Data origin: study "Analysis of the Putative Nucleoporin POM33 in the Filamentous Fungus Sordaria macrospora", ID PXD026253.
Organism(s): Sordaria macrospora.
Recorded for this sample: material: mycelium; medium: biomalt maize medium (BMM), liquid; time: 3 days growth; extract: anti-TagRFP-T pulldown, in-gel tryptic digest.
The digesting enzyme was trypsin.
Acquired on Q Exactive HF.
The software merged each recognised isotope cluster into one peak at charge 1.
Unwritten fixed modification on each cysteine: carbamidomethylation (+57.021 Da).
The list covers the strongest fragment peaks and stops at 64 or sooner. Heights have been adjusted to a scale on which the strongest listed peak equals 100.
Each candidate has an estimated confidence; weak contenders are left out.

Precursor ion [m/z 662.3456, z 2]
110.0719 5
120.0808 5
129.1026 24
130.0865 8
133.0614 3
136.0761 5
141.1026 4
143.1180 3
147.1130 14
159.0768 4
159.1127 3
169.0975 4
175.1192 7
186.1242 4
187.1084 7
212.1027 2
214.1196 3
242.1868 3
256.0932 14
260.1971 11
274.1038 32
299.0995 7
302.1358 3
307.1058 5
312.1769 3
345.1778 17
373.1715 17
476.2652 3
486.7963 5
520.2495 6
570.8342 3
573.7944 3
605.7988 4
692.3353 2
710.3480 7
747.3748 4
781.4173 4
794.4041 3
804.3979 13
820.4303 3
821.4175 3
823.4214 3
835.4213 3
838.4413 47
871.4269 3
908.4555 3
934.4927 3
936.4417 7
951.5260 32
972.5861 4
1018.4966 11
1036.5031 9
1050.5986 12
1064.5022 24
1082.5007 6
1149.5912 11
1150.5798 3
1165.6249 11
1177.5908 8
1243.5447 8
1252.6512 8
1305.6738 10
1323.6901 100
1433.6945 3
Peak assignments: none made
Putative peptide: no reliable match